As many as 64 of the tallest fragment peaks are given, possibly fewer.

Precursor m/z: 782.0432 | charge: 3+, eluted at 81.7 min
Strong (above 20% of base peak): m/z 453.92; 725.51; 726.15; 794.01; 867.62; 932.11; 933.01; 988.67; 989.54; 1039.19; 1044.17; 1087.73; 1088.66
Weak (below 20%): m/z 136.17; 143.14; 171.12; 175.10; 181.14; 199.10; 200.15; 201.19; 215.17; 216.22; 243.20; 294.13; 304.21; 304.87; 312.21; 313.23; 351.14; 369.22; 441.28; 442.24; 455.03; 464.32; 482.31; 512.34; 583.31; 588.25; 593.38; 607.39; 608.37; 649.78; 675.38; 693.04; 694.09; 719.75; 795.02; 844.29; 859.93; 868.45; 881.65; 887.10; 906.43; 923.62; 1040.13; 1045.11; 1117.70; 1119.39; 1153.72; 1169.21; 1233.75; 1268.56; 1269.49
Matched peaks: y1 +R at 175.10 | y2 +E at 304.21 | y4 +FR at 607.39 | y7 +SPD at 906.43 | y7++ at 453.92 | y10++ +YLD at 649.78 | y11++ +S at 693.04 | y13++ +SD at 794.01 | y14++ +F at 867.62 | y15++ +E at 932.11 | y16++ +L at 988.67 | y17++ +T at 1039.19 | y18++ +P at 1087.73 | y18+++ at 725.51 | b2 +GL at 171.12 | b4 +PT at 369.22 | b5 +L at 482.31 | b13++ at 719.75 | b5-H2O at 464.32 | a2 at 143.14 | immonium Y at 136.17 | y4 M+1 at 608.37
Peptide call: GLPTLEFSDSYLDSPDFRER (confidence 0.99)
Mods: none
Molecular formula: C104H154N26O36
Theoretical neutral mass: 2343.1019 Da
Precursor error: +2.5 ppm
Explained intensity: 62%
Bond coverage: 12 of 19
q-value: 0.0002
Organism: Mus musculus
Observed mass: 2343.108 Da

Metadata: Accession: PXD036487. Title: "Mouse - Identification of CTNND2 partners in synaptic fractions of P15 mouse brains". This one is from Mus musculus. Experimental condition: strain: Swiss; material: brain synaptic membrane fraction; time: postnatal day 15. Proteolysis was carried out with trypsin. Instrument and fragmentation method: Orbitrap Fusion, HCD. Fragments were measured at unit resolution, so match them within 0.5 m/z.